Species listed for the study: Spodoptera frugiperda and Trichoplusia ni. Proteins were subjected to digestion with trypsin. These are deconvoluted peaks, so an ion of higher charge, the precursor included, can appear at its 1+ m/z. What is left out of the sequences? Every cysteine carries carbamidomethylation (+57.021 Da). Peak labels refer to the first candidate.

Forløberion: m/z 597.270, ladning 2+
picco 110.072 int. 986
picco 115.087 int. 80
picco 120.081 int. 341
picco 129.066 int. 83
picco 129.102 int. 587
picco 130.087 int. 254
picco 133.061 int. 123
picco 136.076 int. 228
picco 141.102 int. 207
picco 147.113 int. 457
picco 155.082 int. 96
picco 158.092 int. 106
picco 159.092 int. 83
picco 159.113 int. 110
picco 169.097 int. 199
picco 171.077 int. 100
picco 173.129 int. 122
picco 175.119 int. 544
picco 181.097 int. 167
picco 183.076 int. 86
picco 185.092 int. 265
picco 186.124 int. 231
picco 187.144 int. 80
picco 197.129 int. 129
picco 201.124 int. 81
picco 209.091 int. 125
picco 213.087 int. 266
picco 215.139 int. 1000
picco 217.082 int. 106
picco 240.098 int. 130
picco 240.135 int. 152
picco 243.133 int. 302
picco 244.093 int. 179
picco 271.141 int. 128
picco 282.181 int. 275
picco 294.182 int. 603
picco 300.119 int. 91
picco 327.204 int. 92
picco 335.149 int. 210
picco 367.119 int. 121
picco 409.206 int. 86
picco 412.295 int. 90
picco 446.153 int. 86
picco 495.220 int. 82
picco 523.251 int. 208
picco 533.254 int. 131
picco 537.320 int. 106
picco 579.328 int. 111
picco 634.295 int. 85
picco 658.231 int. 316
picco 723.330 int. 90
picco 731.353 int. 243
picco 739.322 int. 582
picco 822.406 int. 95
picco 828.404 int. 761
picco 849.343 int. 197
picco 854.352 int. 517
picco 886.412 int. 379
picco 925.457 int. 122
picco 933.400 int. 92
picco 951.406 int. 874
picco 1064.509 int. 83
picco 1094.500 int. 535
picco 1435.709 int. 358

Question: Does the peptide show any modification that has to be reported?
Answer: The answer is no.

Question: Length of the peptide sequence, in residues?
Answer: Residues: 10.

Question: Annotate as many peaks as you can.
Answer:
120.081,F immonium
129.102,y1-H2O+
130.087,y1-NH3+
147.113,y1+
215.139,a2+
243.133,b2+
294.182,y2+
300.119,PDS internal
409.206,y3+
446.153,DSEN internal
523.251,y4+
658.231,PDSEND internal
739.322,y6+
854.352,y7+
933.400,y8-H2O+
951.406,y8+

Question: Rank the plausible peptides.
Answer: LEPDSENDFK (almost certain, 99%)

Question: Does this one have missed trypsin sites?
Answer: None present.